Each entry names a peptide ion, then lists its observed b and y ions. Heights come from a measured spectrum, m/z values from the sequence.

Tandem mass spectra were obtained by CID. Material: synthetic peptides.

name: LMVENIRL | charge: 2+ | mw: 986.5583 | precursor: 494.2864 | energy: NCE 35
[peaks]
pk 245.132 0.350 = b2
pk 288.203 0.090 = y2
pk 344.200 0.080 = b3
pk 372.224 0.130 = y6++
pk 401.287 0.050 = y3
pk 428.739 0.350 = b7++
pk 437.744 0.070 = y7++
pk 473.243 0.060 = b4
pk 515.330 0.130 = y4
pk 587.286 0.020 = b5
pk 644.373 0.310 = y5
pk 700.370 0.030 = b6
pk 743.441 1.000 = y6
pk 856.471 0.040 = b7
pk 874.482 0.050 = y7

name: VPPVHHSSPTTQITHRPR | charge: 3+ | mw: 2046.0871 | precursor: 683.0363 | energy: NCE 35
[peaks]
pk 393.250 0.011 = b4
pk 530.309 0.032 = b5
pk 603.839 0.011 = y10++
pk 647.355 0.032 = y11++
pk 667.367 0.032 = b6
pk 691.365 0.054 = b13++
pk 759.400 0.236 = y13++
pk 827.930 0.204 = y14++
pk 877.464 0.183 = y15++
pk 925.990 1.000 = y16++
pk 974.517 0.022 = y17++

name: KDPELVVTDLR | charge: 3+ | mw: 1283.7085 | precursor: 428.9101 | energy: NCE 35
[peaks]
pk 175.119 0.020 = y1
pk 252.642 0.140 = y4++
pk 288.203 0.120 = y2
pk 292.158 0.030 = b5++
pk 302.177 0.620 = y5++
pk 341.692 0.720 = b6++
pk 351.711 0.120 = y6++
pk 391.226 1.000 = b7++
pk 403.230 0.300 = y3
pk 408.253 0.020 = y7++
pk 441.750 0.240 = b8++
pk 470.225 0.060 = b4
pk 499.264 0.130 = b9++
pk 504.278 0.920 = y4
pk 521.301 0.090 = y9++
pk 555.806 0.030 = b10++
pk 578.814 0.020 = y10++
pk 583.309 0.600 = b5
pk 603.346 0.720 = y5
pk 682.377 0.710 = b6
pk 702.414 0.020 = y6
pk 781.445 0.080 = b7

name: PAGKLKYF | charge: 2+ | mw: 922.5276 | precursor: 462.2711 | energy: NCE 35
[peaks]
pk 166.086 0.092 = y1
pk 169.097 0.263 = b2
pk 226.119 0.092 = b3
pk 298.200 0.132 = b6++
pk 329.150 0.500 = y2
pk 354.214 0.184 = b4
pk 378.226 0.132 = y6++
pk 379.732 1.000 = b7++
pk 413.745 0.368 = y7++
pk 467.298 0.118 = b5
pk 570.329 0.197 = y4
pk 595.393 0.395 = b6
pk 698.424 0.053 = y5
pk 755.445 0.776 = y6
pk 758.456 0.132 = b7
pk 826.482 0.395 = y7

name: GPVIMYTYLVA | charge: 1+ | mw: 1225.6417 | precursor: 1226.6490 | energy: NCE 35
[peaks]
pk 661.338 0.020 = b6
pk 729.382 0.010 = y6
pk 762.385 0.030 = b7
pk 925.449 0.130 = b8
pk 1038.533 0.390 = b9
pk 1137.601 1.000 = b10